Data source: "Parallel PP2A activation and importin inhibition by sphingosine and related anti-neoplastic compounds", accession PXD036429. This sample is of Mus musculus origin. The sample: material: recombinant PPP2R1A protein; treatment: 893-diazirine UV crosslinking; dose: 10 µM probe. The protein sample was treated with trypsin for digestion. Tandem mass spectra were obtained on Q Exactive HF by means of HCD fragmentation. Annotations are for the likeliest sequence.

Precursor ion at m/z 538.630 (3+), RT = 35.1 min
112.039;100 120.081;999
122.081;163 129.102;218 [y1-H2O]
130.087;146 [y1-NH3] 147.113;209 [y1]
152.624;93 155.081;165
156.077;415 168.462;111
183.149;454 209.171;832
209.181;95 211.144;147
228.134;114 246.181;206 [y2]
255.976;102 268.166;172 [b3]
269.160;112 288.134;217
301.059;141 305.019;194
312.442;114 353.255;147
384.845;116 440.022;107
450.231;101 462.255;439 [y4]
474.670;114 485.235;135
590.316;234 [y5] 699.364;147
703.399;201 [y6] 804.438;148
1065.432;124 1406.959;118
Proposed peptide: IGPILDNSTLQSEVK (prob. 99%)
Calculated monoisotopic mass: 1612.8672 Da; Share of listed intensity explained: 24%; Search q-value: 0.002; Species: Mus musculus; Observed mass: 1612.868 Da